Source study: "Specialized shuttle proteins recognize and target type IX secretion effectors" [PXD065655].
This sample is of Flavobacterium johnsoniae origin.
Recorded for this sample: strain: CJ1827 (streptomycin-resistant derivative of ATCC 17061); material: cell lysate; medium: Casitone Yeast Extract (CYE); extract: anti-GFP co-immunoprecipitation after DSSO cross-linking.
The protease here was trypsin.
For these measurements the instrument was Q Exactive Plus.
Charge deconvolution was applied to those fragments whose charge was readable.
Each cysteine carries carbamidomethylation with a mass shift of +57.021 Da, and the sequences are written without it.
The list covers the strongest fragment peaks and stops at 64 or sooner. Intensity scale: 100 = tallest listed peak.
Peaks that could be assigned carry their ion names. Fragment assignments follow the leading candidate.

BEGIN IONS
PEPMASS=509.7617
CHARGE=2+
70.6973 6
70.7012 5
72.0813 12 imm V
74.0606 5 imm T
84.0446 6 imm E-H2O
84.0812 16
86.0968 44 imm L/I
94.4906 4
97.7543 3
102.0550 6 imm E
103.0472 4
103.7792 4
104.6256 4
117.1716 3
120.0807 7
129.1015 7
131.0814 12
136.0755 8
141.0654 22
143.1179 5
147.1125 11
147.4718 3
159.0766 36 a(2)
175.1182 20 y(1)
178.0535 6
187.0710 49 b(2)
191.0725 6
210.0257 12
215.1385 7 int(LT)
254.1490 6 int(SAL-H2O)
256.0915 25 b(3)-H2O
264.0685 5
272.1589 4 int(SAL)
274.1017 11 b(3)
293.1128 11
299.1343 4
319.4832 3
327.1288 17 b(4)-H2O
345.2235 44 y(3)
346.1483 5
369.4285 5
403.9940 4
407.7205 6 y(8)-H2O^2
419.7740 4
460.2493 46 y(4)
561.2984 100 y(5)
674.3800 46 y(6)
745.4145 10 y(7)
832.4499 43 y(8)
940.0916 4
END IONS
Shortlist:
* GESALTN[Deamidated]AVR 0.99
Calculated monoisotopic mass: 1017.5091 Da
Error: -0.2 ppm
Bond coverage: 7 of 9
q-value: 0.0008
Source protein: Uncharacterized protein (BKM63_19670, A0A1J7C3A5)
Taxon: Flavobacterium johnsoniae